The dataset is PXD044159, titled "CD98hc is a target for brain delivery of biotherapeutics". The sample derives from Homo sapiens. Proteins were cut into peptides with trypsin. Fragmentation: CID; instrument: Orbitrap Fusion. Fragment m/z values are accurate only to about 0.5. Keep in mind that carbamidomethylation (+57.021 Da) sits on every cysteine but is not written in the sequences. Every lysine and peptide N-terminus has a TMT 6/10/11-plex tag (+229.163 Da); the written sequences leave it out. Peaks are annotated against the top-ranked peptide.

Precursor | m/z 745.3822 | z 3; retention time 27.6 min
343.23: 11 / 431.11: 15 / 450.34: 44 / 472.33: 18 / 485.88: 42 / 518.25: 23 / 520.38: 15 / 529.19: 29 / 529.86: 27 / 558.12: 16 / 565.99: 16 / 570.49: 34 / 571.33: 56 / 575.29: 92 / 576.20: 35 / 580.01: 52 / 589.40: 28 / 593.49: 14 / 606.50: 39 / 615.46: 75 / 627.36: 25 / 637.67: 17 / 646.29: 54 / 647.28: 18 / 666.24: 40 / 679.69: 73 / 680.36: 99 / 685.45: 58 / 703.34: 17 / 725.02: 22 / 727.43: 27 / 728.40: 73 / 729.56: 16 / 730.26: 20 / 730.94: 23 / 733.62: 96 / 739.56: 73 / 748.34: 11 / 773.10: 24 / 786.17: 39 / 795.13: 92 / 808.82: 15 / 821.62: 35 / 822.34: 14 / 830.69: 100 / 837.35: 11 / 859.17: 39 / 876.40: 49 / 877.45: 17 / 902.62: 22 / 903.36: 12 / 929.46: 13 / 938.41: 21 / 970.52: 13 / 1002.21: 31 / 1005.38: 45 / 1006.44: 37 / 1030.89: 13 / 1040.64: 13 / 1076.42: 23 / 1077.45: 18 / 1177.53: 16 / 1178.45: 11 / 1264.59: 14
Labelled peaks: [(431.11, "y4"), (518.25, "y5"), (575.29, "y6"), (646.29, "y7"), (876.40, "y9"), (1005.38, "y10"), (1076.42, "y11"), (1177.53, "y12"), (589.40, "y12++"), (1264.59, "y13"), (450.34, "b7++"), (970.52, "b8"), (485.88, "b8++"), (529.19, "b9++"), (580.01, "b10++"), (615.46, "b11++"), (680.36, "b12++"), (795.13, "b14++"), (830.69, "b15++"), (859.17, "b16++"), (902.62, "b17++"), (938.41, "b18++"), (1002.21, "b19++"), (1030.89, "b20++"), (343.23, "y3-NH3"), (730.26, "y8-NH3"), (1040.64, "b9-NH3"), (739.56, "prec-H2O+++"), (576.20, "y6 iso1"), (647.28, "y7 iso1"), (877.45, "y9 iso1"), (1077.45, "y11 iso1"), (1178.45, "y12 iso1")]
Sequence: RAGNSLAASTAEETAGSAQGR
Estimated confidence: very high, 99%
Other candidates: none
PTMs: only the fixed ones
Formula: C86[13C]4H153N30[15N]O35
Calculated monoisotopic mass: 2233.1250 Da
Precursor mass error: -0.1 ppm
Share of listed intensity explained: 57%
Protein: Laminin subunit beta-2 (LAMB2, P55268)